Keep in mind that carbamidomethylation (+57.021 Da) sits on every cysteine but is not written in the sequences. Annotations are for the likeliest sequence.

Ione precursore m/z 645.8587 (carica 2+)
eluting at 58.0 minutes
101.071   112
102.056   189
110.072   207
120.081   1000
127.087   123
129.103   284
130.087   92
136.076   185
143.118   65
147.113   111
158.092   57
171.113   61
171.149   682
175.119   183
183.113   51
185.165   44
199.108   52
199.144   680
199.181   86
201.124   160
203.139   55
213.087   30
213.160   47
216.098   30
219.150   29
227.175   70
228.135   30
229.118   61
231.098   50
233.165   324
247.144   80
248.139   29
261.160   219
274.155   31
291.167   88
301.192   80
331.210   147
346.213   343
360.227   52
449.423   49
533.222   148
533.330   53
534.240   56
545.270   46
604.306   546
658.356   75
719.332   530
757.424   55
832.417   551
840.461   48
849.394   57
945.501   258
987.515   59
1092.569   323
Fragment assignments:
175.119 → y(1)
331.210 → y(3)
604.306 → y(6)
719.332 → y(7)
832.417 → y(8)
945.501 → y(9)
1092.569 → y(10)
199.144 → b(2)
346.213 → b(3)
158.092 → y(1)-NH3
171.149 → a(2)
199.181 → int LI-CO
201.124 → int ID-CO
219.150 → int VF-CO
227.175 → int LI
229.118 → int ID
233.165 → int FL-CO
247.144 → int VF
261.160 → int FL
360.227 → int VFL
102.056 → imm(E)
120.081 → imm(F)
Shortlist: {"VVFLIDGSEGVR": "confident, 99%"}
Modifications: none | Intensity explained: 72% | Organism: Equus caballus | Peptide ends: one end was not made by the enzyme

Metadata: Sampled organism(s): Equus caballus. Conditions of this sample: material: synovial fluid; extract: ProteoMiner depleted. Digested with trypsin. Spectra were acquired on Q Exactive.